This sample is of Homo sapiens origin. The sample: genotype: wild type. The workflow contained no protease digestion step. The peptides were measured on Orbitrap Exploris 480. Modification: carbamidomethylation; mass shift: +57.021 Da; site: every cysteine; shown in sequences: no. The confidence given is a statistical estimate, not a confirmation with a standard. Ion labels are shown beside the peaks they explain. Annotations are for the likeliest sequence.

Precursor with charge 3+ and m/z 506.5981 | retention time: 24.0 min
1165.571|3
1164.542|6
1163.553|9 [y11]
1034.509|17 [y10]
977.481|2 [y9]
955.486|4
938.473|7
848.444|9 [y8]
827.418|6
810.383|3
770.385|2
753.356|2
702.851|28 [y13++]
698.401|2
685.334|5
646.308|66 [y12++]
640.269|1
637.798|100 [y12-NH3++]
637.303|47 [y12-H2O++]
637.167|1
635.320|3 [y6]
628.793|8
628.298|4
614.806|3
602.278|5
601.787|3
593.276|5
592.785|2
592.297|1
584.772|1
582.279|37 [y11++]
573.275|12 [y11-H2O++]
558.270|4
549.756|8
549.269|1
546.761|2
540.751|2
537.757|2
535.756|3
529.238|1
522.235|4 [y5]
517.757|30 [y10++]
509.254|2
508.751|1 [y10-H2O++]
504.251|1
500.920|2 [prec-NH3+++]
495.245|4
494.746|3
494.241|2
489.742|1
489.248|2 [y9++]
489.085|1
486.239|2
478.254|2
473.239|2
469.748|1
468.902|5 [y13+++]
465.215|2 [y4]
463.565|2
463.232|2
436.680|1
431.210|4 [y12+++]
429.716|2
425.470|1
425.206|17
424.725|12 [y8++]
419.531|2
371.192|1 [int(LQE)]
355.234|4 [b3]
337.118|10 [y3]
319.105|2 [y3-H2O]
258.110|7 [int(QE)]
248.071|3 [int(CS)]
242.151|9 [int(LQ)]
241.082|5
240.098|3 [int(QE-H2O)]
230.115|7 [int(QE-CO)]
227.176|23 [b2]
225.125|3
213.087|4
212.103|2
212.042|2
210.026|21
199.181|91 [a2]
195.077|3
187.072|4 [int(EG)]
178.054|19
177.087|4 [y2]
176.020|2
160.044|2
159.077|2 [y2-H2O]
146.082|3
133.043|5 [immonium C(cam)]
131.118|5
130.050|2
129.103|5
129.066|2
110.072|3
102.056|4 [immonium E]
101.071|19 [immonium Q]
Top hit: LLQEGEGRLGKCSA (firm)
Chemical formula: C62H108N20O22S; Error: +3.7 ppm; Intensity explained: 72%; Protein: Retinoic acid receptor responder protein 1 (RARRES1, P49788); Residues the ladder does not order: G7-R8, S13-A14